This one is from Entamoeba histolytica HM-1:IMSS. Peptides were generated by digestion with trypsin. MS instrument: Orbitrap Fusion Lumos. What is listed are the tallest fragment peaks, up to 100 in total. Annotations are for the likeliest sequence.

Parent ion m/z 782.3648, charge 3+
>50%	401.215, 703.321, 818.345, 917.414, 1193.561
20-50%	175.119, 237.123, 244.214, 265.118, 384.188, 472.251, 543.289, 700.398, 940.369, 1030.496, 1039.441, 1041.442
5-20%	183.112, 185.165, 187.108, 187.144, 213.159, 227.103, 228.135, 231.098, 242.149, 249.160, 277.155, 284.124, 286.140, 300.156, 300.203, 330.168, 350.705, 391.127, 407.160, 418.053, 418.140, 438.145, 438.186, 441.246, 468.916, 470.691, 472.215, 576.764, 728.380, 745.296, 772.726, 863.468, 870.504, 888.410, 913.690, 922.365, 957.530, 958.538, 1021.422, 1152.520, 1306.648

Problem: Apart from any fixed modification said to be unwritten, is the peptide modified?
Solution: Yes, modified as follows: carbamidomethylation on C3 and carbamidomethylation on C15.

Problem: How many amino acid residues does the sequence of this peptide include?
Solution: The peptide is 20 residues long.

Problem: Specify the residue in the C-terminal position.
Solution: R, that is, arginine.

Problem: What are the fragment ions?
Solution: y_1 +R = 175.119 | y_3 +PE = 401.215 | y_4 +A = 472.251 | y_5 +A = 543.289 | y_6 +C[+57.0215] = 703.321 | y_7 +D = 818.345 | y_8 +V = 917.414 | y_9 +I = 1030.496 | y_10 +Y = 1193.561 | y_11 +I = 1306.648 | b_2 +TY = 265.118 | b_8 = 940.369 | b_9 +V = 1039.441 | b_10 +I = 1152.520 | y_3-NH3 = 384.188 | b_8-H2O = 922.365 | b_9-H2O = 1021.422 | a_2 = 237.123 | internal VI-CO = 185.165 | internal VI = 213.159 | internal PE = 227.103 | internal TE = 231.098 | internal IY-CO = 249.160 | internal IY = 277.155 | internal VDA = 286.140 | internal TEV = 330.168 | internal C[+57.0215]TE = 391.127 | internal DC[+57.0215]AA = 418.140

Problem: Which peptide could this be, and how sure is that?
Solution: TYC[+57.0215]TEVDAVIYIVDC[+57.0215]AAPER (99%)

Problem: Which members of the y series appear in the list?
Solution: y1, y3, y4, y5, y6, y7, y8, y9, y10 and y11.